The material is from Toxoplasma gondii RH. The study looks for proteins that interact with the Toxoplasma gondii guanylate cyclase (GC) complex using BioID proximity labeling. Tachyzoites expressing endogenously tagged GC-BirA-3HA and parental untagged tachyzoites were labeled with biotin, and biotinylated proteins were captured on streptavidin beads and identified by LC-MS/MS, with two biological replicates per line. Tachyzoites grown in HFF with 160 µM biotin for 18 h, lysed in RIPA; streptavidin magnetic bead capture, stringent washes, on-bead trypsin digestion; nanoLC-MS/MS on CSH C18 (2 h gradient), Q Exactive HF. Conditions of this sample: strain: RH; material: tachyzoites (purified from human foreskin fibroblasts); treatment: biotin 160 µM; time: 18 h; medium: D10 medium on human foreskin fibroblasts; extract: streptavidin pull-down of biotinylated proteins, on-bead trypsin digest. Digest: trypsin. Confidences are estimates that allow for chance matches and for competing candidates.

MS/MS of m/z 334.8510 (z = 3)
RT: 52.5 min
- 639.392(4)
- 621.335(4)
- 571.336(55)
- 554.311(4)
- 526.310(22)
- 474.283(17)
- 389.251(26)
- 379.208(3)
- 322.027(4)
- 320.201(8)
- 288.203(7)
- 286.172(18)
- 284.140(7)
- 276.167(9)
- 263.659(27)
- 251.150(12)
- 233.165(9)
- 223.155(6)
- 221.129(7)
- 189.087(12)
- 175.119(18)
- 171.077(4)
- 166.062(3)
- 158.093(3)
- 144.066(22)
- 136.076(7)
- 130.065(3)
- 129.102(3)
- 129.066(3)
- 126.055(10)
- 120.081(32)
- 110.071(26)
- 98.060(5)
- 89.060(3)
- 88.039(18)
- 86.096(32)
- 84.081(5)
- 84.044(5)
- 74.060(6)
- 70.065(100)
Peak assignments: 175.119 y1; 276.167 y2; 389.251 y3; 526.310 y4; 263.659 y4++; 639.392 y5; 320.201 y5++; 158.093 y1-NH3; 88.039 a1; 189.087 a2; 223.155 int. LH-CO; 251.150 int. LH; 74.060 imm T; 86.096 imm L/I; 110.071 imm H; 120.081 imm F
Possible peptides:
1. DTFLHLTR, 0.99
Chemical formula: C45H71N13O13; Theoretical neutral mass: 1001.5294 Da; Precursor error: +1.7 ppm; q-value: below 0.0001